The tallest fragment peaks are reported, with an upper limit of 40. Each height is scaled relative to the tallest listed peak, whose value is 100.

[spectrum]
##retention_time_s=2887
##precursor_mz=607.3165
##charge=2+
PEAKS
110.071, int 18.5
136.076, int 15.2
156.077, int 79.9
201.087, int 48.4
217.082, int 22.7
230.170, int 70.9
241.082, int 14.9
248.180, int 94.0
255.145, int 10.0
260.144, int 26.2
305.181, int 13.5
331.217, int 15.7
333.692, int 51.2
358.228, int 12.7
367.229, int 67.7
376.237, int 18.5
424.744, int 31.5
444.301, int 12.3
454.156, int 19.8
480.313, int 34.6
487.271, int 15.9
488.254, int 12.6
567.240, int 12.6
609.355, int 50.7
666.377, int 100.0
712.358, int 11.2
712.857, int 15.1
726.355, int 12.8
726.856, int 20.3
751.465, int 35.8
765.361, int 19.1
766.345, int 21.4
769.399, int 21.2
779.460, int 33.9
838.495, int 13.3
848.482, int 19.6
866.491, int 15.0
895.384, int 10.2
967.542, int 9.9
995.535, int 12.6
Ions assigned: 367.229 b1 +(tmt)-H, 480.313 b2 +L, 609.355 b3 +E, 666.377 b4 +G, 333.692 b4++, 779.460 b5 +L, 866.491 b6 +S, 995.535 b7 +E, 201.087 y2-H2O, 848.482 b6-H2O, 424.744 b6-H2O++, 751.465 a5, 838.495 a6, 967.542 a7, 217.082 internal-SE, 110.071 H immonium, 230.170 whole tag
Top candidate: (tmt)-HLEGLSEEA - 99%
Modifications: a TMT 6/10/11-plex tag on the N-terminus
Error: -0.4 ppm
Taxon: Mus musculus
Neutral mass: 1212.618 Da
Specificity: one end was not made by the enzyme

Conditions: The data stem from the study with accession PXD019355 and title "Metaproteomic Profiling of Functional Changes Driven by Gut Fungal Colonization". Sample species: Mus musculus. Sample details: material: jejunal tissue. Enzyme: trypsin. Setup: Orbitrap Fusion Lumos, HCD.